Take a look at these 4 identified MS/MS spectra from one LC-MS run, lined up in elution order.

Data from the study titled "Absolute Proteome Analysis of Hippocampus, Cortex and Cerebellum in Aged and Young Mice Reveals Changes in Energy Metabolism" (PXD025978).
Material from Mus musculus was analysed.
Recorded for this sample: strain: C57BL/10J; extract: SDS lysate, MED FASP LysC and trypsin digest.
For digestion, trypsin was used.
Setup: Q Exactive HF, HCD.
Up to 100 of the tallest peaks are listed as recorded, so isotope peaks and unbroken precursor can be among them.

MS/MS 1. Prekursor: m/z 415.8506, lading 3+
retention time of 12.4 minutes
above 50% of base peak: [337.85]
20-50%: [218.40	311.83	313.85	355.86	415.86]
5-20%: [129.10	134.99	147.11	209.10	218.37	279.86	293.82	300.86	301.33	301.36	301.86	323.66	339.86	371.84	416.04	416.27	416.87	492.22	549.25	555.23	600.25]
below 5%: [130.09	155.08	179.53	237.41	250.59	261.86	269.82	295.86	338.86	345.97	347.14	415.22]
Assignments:
- 147.11: y1
- 492.22: y6
- 549.25: y7
- 323.66: y8++
- 209.10: b2
- 600.25: b6
- 129.10: y1-H2O
- 130.09: y1-NH3
Rank 1: AHYGGNPGGGCGAK (0.90)
Molecular formula: C51H76N18O17S | Organism: Mus musculus | Residues whose order the peaks leave open: A1-H2, Y3-N6, G9-A13

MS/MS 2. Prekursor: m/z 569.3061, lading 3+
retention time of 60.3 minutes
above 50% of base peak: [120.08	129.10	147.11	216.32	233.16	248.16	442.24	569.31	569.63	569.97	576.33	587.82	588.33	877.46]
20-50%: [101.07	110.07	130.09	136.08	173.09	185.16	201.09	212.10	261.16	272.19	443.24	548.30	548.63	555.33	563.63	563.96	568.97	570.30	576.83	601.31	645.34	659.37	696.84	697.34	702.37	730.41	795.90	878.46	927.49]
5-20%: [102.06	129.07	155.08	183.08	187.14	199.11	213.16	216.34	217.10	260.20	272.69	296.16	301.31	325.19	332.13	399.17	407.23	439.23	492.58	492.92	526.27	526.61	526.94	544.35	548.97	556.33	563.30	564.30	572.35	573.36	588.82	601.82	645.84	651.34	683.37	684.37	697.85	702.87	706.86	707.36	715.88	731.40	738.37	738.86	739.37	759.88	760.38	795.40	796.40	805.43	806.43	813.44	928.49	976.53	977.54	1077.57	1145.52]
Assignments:
- 147.11: y1
- 260.20: y2
- 213.16: b2
- 129.10: y1-H2O
- 130.09: y1-NH3
- 601.31: y11-NH3++
- 738.37: y13-H2O++
- 738.86: y13-NH3++
- 185.16: a2
- 563.30: parent-H2O+++
- 563.63: parent-NH3+++
- 101.07: immonium Q
- 102.06: immonium E
- 563.96: parent-NH3+++ isotope
- 564.30: parent-NH3+++ 2nd isotope
- 601.82: y11-NH3++ isotope
- 739.37: y13-NH3++ isotope
Rank 1: IVQM[Oxidation]TEAEVRGLCIK (0.90)
Molecular formula: C72H128N20O23S2 | Organism: Mus musculus | Residues whose order the peaks leave open: I1-V2, Q3-C13

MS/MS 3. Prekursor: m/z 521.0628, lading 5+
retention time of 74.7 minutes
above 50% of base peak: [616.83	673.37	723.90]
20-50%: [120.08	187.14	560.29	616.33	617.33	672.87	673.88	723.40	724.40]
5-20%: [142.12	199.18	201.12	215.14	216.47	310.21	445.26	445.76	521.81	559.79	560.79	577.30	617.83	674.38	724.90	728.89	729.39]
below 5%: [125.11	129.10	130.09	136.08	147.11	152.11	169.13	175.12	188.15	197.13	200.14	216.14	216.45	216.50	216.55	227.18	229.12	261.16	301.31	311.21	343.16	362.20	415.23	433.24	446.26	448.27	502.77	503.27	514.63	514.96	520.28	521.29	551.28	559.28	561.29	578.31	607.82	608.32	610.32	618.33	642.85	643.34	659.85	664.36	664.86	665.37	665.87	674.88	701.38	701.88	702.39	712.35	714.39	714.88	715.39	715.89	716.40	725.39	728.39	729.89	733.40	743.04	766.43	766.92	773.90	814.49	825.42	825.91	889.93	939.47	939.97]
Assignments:
- 147.11: y1
- 261.16: y2
- 362.20: y3
- 433.24: y4
- 229.12: b2
- 343.16: b3
- 642.85: b11++
- 773.90: b13++
- 939.47: b16++
- 129.10: y1-H2O
- 130.09: y1-NH3
- 415.23: y4-H2O
- 559.28: y6-H2O
- 201.12: a2
- 120.08: immonium F
- 136.08: immonium Y
- 643.34: b11++ isotope
- 939.97: b16++ isotope
Rank 1: VENILLHDRGHYVLCDFGSATNK (0.90)
Molecular formula: C114H177N33O35S | Organism: Mus musculus | Residues whose order the peaks leave open: V1-E2, I4-H11, Y12-V13, L14-D16, F17-S19

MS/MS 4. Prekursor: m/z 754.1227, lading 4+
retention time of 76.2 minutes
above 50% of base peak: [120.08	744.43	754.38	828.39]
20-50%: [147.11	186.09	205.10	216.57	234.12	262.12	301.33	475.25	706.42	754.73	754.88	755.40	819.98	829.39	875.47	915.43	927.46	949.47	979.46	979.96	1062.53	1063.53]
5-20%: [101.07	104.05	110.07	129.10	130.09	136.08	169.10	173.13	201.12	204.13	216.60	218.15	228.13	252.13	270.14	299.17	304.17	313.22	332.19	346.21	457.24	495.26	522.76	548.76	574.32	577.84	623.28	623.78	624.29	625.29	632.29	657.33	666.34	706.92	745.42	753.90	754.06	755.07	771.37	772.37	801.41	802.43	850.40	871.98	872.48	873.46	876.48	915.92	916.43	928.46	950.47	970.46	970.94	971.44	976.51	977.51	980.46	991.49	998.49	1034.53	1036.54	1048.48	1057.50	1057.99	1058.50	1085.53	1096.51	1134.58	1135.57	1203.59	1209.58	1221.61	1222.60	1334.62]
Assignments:
- 147.11: y1
- 218.15: y2
- 346.21: y3
- 475.25: y4
- 574.32: y5
- 744.43: y7
- 875.47: y8
- 976.51: y9
- 1134.58: y11
- 1221.61: y12
- 262.12: b2
- 991.49: b9
- 1062.53: b10
- 666.34: b13++
- 1334.62: b27++
- 129.10: y1-H2O
- 130.09: y1-NH3
- 201.12: y2-NH3
- 457.24: y4-H2O
- 1203.59: y12-H2O
- 522.76: b10-H2O++
- 657.33: b13-H2O++
- 234.12: a2
- 252.13: internal-TAP-H2O
- 270.14: internal-TAP
- 101.07: immonium Q
- 104.05: immonium M
- 120.08: immonium F
- 1063.53: b10 isotope
- 1135.57: y11 isotope
Rank 1: NFSVGRQTTAPATMSTAASGTTMGLVEQAK (0.99)
Molecular formula: C125H209N37O45S2 | Organism: Mus musculus | Residues whose order the peaks leave open: N1-F2, S3-T9, P11-T13, M14-A18, G20-T21, G24-L25
Likely also present: FGVQMDRVDQSAVGFEYQGK (3+), giving y2 204.13, b2 205.10, b3 304.17, y3 332.19, y4 495.26, y6 771.37, y7 828.39, y8 927.46, y9 998.49, b9 1048.48, y10 1085.53